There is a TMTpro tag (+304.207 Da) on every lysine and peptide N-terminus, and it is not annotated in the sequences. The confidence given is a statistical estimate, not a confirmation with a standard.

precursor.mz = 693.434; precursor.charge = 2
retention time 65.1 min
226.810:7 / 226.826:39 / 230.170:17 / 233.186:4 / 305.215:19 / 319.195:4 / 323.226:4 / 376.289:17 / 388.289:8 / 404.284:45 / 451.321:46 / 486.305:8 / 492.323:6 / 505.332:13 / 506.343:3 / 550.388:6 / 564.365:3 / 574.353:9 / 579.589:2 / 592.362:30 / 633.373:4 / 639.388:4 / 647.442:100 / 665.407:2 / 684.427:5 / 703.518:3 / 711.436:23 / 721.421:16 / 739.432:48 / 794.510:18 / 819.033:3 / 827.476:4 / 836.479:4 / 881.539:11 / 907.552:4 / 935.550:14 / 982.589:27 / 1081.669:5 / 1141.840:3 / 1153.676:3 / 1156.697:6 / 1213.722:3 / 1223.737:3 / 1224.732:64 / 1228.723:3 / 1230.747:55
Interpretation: VTSFPVK
Certainty: 99%
Calculated monoisotopic mass: 1384.8575 Da
Matched intensity: 63%
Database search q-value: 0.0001
Protein: Uncharacterized protein (Bd0413, Q6MQP7)
Protein positions: 199-205
Protein's organism: Bdellovibrio bacteriovorus
Neutral mass: 1384.853 Da
Explained peaks: intact tag (305.22); a1 (376.29); b1 (404.28); y1 (451.32); b2 (505.33); y2 (550.39); a3 (564.37); b3-H2O (574.35); b3 (592.36); y3 (647.44); precursor-H2O²⁺ (684.43); a4 (711.44); b4-H2O (721.42); b4 (739.43); y4 (794.51); b5 (836.48); y5 (881.54); a6 (907.55); b6 (935.55); y6 (982.59)

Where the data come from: Sample species: Bdellovibrio bacteriovorus HD100. Recorded for this sample: strain: HD100 and K-12 MG1655; material: cell pellet; genotype: wild type; medium: Ca/HEPES buffer. Digestion: trypsin. Tandem mass spectra were obtained on Orbitrap Fusion Lumos.